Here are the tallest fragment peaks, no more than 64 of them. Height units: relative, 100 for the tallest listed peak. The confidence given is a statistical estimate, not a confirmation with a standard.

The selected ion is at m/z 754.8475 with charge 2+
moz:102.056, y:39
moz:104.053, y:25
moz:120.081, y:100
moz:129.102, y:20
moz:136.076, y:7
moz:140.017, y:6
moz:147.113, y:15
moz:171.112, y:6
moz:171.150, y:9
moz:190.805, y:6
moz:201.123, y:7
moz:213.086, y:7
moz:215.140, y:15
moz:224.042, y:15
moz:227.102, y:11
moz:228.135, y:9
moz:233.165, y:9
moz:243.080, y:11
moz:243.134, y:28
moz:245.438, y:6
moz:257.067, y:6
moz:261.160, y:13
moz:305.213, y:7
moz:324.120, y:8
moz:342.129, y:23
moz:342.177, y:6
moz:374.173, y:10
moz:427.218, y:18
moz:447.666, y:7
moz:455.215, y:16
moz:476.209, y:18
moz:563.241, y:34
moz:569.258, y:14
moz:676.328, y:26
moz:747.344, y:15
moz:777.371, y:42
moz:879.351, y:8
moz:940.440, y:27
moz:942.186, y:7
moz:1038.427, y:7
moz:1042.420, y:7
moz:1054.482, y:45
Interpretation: (-17.03)-QTEINYTLSGEDR
Certainty: 99%
Modified residues: cyclisation to pyroglutamate on the N-terminus; Calculated mass: 1507.6791 Da; Precursor mass error: +0.9 ppm; Intensity explained: 46%; Bonds covered: 8 of 12; Source protein: Tyrosine--tRNA ligase 1 (tyrS1, P22326); Position in protein: 389-401; Species: Bacillus subtilis; Neutral mass: 1507.680 Da
Fragment ions:
1054.482 → y9
777.371 → y7
102.056 → imm E
563.241 → y5
940.440 → y8
676.328 → y6
342.129 → b3
476.209 → y4
427.218 → a4
455.215 → b4
569.258 → b5
324.120 → b3-H2O
213.086 → b2
136.076 → imm Y

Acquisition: Sampled organism(s): Bacillus subtilis subsp. subtilis str. 168. Recorded for this sample: strain: 168. Digestion of the proteins employed trypsin. Instrument of acquisition: Q Exactive.